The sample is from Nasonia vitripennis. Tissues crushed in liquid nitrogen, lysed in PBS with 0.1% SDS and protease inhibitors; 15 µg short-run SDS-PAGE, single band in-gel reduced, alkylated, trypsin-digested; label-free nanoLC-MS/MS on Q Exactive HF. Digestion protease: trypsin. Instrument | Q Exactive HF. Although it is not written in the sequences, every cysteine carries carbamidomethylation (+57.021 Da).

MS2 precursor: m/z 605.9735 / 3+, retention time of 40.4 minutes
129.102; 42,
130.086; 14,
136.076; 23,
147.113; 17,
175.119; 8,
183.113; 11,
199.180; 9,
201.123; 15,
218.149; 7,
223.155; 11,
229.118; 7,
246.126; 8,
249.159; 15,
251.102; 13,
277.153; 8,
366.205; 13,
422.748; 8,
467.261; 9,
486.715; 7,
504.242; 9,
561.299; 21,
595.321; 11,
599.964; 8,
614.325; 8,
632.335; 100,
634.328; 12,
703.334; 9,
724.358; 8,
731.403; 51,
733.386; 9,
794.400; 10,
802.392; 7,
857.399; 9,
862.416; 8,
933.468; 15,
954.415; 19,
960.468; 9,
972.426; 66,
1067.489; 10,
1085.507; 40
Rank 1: EVDRLEDDLVAEREK
Conf.: secure
Other candidates: none found
Calculated monoisotopic mass: 1814.9010 Da; Precursor mass error: -1.3 ppm; Explained intensity: 71%; Bond coverage: 7 of 14; Neutral mass: 1814.899 Da
Ions assigned: 147.113 is y1 | 561.299 is y4 | 632.335 is y5 | 731.403 is y6 | 366.205 is y6^2 | 422.748 is y7^2 | 794.400 is y13^2 | 229.118 is b2 | 857.399 is b7 | 972.426 is b8 | 486.715 is b8^2 | 1085.507 is b9 | 129.102 is y1-H2O | 130.086 is y1-NH3 | 614.325 is y5-H2O | 595.321 is b5-H2O | 724.358 is b6-H2O | 954.415 is b8-H2O | 1067.489 is b9-H2O | 201.123 is a2 | 599.964 is precursor-H2O^3